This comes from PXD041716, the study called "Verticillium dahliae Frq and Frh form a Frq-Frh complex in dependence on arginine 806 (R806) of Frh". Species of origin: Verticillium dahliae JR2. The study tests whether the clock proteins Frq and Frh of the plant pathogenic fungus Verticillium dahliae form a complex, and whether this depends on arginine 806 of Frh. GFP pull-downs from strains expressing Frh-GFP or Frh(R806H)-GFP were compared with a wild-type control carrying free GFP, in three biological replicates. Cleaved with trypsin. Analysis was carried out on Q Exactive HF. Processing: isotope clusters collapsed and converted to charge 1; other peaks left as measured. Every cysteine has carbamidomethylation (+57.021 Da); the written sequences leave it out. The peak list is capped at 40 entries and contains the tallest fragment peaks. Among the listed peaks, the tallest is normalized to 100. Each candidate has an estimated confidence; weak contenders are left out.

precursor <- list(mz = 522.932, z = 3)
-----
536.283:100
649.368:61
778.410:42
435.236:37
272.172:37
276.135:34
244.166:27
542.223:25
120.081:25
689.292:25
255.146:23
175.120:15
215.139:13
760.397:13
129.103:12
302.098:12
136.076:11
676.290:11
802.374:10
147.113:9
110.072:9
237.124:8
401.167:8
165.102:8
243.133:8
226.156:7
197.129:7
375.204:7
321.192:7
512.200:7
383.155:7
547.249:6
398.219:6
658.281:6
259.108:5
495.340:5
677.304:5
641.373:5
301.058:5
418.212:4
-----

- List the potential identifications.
  FQVGDEIEITYPR
Probability correct: 0.99
Close rivals: none

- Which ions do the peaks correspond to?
  imm. F (120.081); imm. Y (136.076); y1 (175.120); int. IT-18 (197.129); int. IT (215.139); int. EI (243.133); y2-17 (255.146); b2-17 (259.108); y2 (272.172); b2 (276.135); int. GDE (302.098); b3 (375.204); int. VGDE (401.167); y3-17 (418.212); y3 (435.236); y4 (536.283); b5 (547.249); y5 (649.368); b6-18 (658.281); b6 (676.290); y6-18 (760.397); y6 (778.410)

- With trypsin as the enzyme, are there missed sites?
  There are none.

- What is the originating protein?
  nitric oxide dioxygenase (BJF96_g9975, A0A2J8EPV9), residues 286 to 298; number of other genes with the same peptide: 1.

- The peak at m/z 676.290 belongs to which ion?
  m/z 676.290 is labelled b6, which refers to the first 6 residues (FQVGDE), charge 1+.

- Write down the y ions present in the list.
  y1, y2, y3, y4, y5 and y6.